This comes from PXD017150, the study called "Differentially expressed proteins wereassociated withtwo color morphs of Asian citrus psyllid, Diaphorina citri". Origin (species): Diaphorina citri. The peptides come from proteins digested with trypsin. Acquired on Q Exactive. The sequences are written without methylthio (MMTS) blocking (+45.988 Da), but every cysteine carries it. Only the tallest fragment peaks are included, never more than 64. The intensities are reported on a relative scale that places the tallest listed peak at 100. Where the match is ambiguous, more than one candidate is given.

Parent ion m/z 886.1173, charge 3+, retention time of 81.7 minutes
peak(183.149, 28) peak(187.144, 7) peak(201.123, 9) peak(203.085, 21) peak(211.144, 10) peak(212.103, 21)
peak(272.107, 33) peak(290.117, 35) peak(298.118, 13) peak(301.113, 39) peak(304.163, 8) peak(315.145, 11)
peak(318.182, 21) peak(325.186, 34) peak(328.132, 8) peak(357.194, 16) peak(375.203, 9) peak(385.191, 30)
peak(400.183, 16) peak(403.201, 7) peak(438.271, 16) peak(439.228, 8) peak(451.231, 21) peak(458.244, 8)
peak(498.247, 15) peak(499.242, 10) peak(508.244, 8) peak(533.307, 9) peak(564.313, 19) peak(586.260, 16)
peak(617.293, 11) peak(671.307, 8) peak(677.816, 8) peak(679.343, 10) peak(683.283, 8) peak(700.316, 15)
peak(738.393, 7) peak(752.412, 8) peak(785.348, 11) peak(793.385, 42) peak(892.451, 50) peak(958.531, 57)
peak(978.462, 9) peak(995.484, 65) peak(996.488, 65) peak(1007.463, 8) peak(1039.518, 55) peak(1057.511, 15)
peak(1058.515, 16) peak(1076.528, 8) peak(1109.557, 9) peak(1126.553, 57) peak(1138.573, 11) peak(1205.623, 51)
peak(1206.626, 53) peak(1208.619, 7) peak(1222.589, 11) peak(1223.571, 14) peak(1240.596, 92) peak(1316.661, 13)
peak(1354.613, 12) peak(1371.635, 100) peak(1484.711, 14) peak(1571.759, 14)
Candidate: GDQVWNPNLLWQPIPLNYETMK (fairly high, 90%)
Theoretical neutral mass: 2655.3155 Da | Precursor error: +5.5 ppm | Explained intensity: 27% | Bonds covered: 8 of 21 | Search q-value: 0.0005 | From protein: Venom acid phosphatase Acph-1 isoform X1 (LOC103511891, A0A1S3D5S2) | Protein positions: 167-188 | Species: Diaphorina citri | Neutral mass: 2655.330 Da
Matched peaks:
peak(183.149, 28)[unknown] peak(187.144, 7)[unknown] peak(201.123, 9)[unknown] peak(203.085, 21)[unknown] peak(211.144, 10)[unknown] peak(212.103, 21)[unknown]
peak(272.107, 33)[unknown] peak(290.117, 35)[unknown] peak(298.118, 13)[unknown] peak(301.113, 39)[b(3)] peak(304.163, 8)[unknown] peak(315.145, 11)[unknown]
peak(318.182, 21)[unknown] peak(325.186, 34)[unknown] peak(328.132, 8)[unknown] peak(357.194, 16)[unknown] peak(375.203, 9)[unknown] peak(385.191, 30)[unknown]
peak(400.183, 16)[b(4)] peak(403.201, 7)[unknown] peak(438.271, 16)[unknown] peak(439.228, 8)[unknown] peak(451.231, 21)[unknown] peak(458.244, 8)[unknown]
peak(498.247, 15)[y(8)(2+)] peak(499.242, 10)[unknown] peak(508.244, 8)[y(4)] peak(533.307, 9)[unknown] peak(564.313, 19)[unknown] peak(586.260, 16)[b(5)]
peak(617.293, 11)[unknown] peak(671.307, 8)[y(5)] peak(677.816, 8)[unknown] peak(679.343, 10)[unknown] peak(683.283, 8)[b(6)-17] peak(700.316, 15)[unknown]
peak(738.393, 7)[unknown] peak(752.412, 8)[unknown] peak(785.348, 11)[y(6)] peak(793.385, 42)[unknown] peak(892.451, 50)[unknown] peak(958.531, 57)[unknown]
peak(978.462, 9)[y(8)-17] peak(995.484, 65)[y(8)] peak(996.488, 65)[y(8) iso1] peak(1007.463, 8)[b(9)-17] peak(1039.518, 55)[unknown] peak(1057.511, 15)[unknown]
peak(1058.515, 16)[unknown] peak(1076.528, 8)[unknown] peak(1109.557, 9)[unknown] peak(1126.553, 57)[unknown] peak(1138.573, 11)[unknown] peak(1205.623, 51)[y(10)]
peak(1206.626, 53)[y(10) iso1] peak(1208.619, 7)[unknown] peak(1222.589, 11)[unknown] peak(1223.571, 14)[unknown] peak(1240.596, 92)[unknown] peak(1316.661, 13)[y(11)-17]
peak(1354.613, 12)[unknown] peak(1371.635, 100)[unknown] peak(1484.711, 14)[unknown] peak(1571.759, 14)[unknown]